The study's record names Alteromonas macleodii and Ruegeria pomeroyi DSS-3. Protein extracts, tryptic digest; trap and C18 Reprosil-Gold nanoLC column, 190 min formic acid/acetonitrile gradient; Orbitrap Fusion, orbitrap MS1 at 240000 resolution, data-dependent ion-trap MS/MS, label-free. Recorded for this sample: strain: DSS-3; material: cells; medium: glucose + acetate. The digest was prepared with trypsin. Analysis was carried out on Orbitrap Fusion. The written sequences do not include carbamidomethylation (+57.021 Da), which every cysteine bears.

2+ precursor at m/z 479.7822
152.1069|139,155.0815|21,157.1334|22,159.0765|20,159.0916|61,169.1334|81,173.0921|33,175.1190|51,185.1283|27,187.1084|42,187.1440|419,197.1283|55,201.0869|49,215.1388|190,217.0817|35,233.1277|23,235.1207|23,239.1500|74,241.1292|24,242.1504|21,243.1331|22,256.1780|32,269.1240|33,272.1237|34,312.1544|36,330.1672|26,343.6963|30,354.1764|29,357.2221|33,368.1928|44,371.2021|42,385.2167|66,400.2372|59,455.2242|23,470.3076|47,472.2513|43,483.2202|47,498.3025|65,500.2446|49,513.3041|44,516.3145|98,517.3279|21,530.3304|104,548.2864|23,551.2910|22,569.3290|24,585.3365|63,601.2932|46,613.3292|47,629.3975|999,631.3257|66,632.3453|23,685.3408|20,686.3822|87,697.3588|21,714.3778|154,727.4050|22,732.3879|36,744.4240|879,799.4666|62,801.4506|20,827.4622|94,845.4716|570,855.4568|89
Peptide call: LTDVRELI
Assignment confidence: 0.99
Modified residues: none | Calculated mass: 957.5495 Da | Error: +0.4 ppm | Explained intensity: 72% | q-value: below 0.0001 | Protein match: 3-isopropylmalate dehydratase large subunit (leuC, Q5LX06) | Order not fixed by the main ion series: none
Peak labels:
152.1069|139 <?>,155.0815|21 <?>,157.1334|22 <?>,159.0765|20 <?>,159.0916|61 <?>,169.1334|81 <?>,173.0921|33 <?>,175.1190|51 <?>,185.1283|27 <?>,187.1084|42 <?>,187.1440|419 <a2+>,197.1283|55 <b2-H2O+>,201.0869|49 <?>,215.1388|190 <b2+>,217.0817|35 <int(TD)>,233.1277|23 <?>,235.1207|23 <?>,239.1500|74 <?>,241.1292|24 <?>,242.1504|21 <?>,243.1331|22 <int(EL)>,256.1780|32 <int(VR)>,269.1240|33 <?>,272.1237|34 <?>,312.1544|36 <b3-H2O+>,330.1672|26 <b3+>,343.6963|30 <?>,354.1764|29 <?>,357.2221|33 <?>,368.1928|44 <?>,371.2021|42 <int(DVR)>,385.2167|66 <int(VRE)>,400.2372|59 <?>,455.2242|23 <?>,470.3076|47 <?>,472.2513|43 <int(TDVR)>,483.2202|47 <?>,498.3025|65 <int(VREL)>,500.2446|49 <int(DVRE)>,513.3041|44 <y4-NH3+>,516.3145|98 <?>,517.3279|21 <?>,530.3304|104 <y4+>,548.2864|23 <?>,551.2910|22 <?>,569.3290|24 <?>,585.3365|63 <b5+>,601.2932|46 <?>,613.3292|47 <?>,629.3975|999 <y5+>,631.3257|66 <?>,632.3453|23 <?>,685.3408|20 <?>,686.3822|87 <a6+>,697.3588|21 <?>,714.3778|154 <b6+>,727.4050|22 <y6-NH3+>,732.3879|36 <?>,744.4240|879 <y6+>,799.4666|62 <a7+>,801.4506|20 <?>,827.4622|94 <b7+>,845.4716|570 <y7+>,855.4568|89 <?>